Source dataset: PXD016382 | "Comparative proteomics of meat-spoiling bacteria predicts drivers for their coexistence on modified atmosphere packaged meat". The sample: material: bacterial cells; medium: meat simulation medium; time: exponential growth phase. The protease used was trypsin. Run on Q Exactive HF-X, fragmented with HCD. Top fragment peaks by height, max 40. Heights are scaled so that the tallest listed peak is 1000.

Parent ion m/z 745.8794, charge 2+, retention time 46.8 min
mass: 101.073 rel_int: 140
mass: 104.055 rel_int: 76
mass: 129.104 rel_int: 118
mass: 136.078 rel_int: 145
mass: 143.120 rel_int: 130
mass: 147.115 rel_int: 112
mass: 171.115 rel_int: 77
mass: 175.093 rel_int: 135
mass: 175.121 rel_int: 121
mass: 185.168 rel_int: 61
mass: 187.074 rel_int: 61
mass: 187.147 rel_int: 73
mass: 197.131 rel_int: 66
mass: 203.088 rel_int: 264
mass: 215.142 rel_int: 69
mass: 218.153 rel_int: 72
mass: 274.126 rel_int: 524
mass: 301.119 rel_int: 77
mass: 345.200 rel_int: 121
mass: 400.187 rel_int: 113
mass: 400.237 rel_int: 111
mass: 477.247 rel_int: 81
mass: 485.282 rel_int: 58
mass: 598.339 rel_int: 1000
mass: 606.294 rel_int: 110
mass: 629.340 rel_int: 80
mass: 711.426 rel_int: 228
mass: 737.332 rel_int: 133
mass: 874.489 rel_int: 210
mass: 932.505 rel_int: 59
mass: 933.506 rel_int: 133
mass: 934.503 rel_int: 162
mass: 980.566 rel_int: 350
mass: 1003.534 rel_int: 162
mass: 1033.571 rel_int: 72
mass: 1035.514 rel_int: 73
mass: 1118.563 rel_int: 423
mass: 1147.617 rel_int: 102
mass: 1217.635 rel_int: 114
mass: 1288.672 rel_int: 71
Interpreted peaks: y1 (175.121) | y3 (400.237) | y5 (598.339) | y6 (711.426) | y7 (874.489) | y8 (1003.534) | y9 (1118.563) | y10 (1217.635) | y11 (1288.672) | b2 (203.088) | b3 (274.126) | a2 (175.093) | internal AV-CO (143.120) | internal AV (171.115) | Q immonium (101.073) | M immonium (104.055) | Y immonium (136.078)
Possible peptides: {"MAAVDEYIPTPQR": "99%"}
Formula: C65H103N17O21S
Precursor error: +13.9 ppm
Share of listed intensity explained: 63%
Neutral mass: 1489.744 Da
Peptide ends: one end was not made by the enzyme
Order not shown by the fragments: M1-A2, P9-T10, P11-Q12